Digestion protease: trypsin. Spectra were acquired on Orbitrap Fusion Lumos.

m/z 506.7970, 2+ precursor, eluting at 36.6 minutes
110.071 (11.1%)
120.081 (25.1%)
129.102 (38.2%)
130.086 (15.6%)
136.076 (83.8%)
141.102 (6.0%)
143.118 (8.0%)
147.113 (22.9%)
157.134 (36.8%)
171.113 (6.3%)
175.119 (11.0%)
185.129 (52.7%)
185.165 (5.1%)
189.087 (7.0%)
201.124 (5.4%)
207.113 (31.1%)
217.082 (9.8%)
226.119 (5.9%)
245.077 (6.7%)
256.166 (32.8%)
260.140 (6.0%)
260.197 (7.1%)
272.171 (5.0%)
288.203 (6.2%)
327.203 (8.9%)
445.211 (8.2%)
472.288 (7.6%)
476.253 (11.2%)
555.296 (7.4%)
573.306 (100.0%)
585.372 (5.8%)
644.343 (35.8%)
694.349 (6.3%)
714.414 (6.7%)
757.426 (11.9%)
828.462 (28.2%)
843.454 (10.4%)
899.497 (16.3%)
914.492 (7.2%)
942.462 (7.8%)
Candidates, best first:
#1 IAALAPPTMK: near certain, 99%
Formula: C46H81N11O12S
Monoisotopic mass: 1011.5787 Da
Matched intensity: 59%
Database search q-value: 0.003
Specificity: one end was not made by the enzyme
Residues the ladder does not order: P7-M9
Peak annotations: {"y1": 147.113, "y4": 476.253, "y5": 573.306, "y6": 644.343, "y7": 757.426, "y8": 828.462, "y9": 899.497, "b2": 185.129, "b3": 256.166, "y1-H2O": 129.102, "y1-NH3": 130.086, "y2-H2O": 260.140, "y5-H2O": 555.296, "a2": 157.134, "internal-AALA": 327.203}